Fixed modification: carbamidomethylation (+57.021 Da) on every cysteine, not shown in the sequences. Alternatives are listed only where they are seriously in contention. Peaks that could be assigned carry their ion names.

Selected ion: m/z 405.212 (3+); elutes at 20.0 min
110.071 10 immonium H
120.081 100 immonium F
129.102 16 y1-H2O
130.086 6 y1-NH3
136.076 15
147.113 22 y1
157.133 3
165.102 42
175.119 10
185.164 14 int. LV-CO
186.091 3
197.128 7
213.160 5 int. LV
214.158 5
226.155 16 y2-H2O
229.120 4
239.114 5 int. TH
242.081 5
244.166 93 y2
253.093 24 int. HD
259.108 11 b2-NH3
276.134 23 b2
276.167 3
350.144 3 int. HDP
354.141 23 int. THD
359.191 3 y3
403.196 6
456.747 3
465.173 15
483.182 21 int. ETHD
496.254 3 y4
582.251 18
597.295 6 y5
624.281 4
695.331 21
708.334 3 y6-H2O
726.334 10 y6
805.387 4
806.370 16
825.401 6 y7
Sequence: FQLVETHDPK (0.99)
Molecular formula: C55H84N14O17 | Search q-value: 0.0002 | Source protein: Alpha-2-macroglobulin like 1 (A2ML1, F1MB32) | Measured neutral mass: 1212.614 Da

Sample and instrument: This sample is of Bos taurus origin. Enzyme used for proteolysis: trypsin. For these measurements the instrument was Q Exactive HF and fragmentation was done by HCD.